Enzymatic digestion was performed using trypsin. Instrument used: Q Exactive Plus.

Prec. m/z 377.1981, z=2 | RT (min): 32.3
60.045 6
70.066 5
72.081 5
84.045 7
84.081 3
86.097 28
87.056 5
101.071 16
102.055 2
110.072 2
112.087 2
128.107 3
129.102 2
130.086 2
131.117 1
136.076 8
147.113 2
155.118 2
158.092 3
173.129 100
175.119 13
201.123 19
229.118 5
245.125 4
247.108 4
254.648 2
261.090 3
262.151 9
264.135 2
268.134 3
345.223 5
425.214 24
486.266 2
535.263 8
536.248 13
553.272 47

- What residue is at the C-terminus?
  It is arginine (R).

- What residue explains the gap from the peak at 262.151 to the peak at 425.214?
  Between the peaks lies a gap of 163.063, matching tyrosine (Y), for which the residue mass is 163.063.

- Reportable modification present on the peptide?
  Modifications to report: none.

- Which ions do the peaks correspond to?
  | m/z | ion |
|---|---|
| 175.119 | y1 |
| 262.151 | y2 |
| 425.214 | y3 |
| 553.272 | y5 |
| 201.123 | b2 |
| 158.092 | y1-NH3 |
| 245.125 | y2-NH3 |
| 535.263 | y5-H2O |
| 536.248 | y5-NH3 |
| 268.134 | y5-H2O(2+) |
| 173.129 | a2 |
| 60.045 | S immonium |
| 86.097 | L/I immonium |
| 112.087 | R-NH3 immonium |
| 136.076 | Y immonium |

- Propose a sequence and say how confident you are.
  LSAGYSR - high

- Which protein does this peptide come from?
  Epithelial sodium channel subunit alpha (Scnn1a, Q61180), residues 513 to 519.